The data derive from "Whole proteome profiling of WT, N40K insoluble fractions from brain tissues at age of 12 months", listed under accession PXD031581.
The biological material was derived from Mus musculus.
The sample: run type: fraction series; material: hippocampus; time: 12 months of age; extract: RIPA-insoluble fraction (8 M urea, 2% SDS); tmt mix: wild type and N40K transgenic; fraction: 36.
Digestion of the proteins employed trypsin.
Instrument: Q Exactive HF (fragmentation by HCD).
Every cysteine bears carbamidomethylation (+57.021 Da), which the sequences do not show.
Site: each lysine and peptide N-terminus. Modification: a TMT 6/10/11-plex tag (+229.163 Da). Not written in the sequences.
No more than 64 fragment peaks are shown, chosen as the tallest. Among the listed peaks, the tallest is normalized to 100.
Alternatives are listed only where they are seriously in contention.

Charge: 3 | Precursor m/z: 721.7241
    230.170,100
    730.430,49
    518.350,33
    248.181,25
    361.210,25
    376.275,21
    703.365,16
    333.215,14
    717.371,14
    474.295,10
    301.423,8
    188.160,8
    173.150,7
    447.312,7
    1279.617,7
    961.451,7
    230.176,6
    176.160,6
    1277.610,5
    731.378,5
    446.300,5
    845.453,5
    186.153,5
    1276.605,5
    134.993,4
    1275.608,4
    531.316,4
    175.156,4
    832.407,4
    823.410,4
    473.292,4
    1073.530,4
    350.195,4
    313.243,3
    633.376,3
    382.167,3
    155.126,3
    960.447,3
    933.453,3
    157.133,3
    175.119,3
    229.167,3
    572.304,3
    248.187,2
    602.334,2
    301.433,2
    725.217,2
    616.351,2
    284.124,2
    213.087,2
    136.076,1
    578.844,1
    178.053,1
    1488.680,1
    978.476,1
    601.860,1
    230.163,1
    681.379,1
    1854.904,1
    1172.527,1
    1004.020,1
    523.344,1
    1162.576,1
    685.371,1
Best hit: MLGGDEEKDPDAAK
Reliability: firm, 99%
Theoretical neutral mass: 2162.1498 Da
Precursor mass error: +0.3 ppm
Backbone bonds with an ion: 12 of 13
From protein: Complexin-1 (Cplx1, P63040)
Protein's organism: Mus musculus
Neutral mass: 2162.150 Da
Order taken from the database: G4-D5
Explained peaks:
ion	m/z
internal DP	213.087
intact tag	230.170
internal PDA	284.124
a1	333.215
b1	361.210
y1	376.275
a2	446.300
y2	447.312
internal KD	473.292
b2	474.295
y3	518.350
b3	531.316
y7++	601.860
internal EKD	602.334
y4-NH3	616.351
y4	633.376
internal KDPD	685.371
b5	703.365
b9++	717.371
y5	730.430
internal DEEK	731.378
b11++	823.410
b6	832.407
y6	845.453
a7	933.453
b7	961.451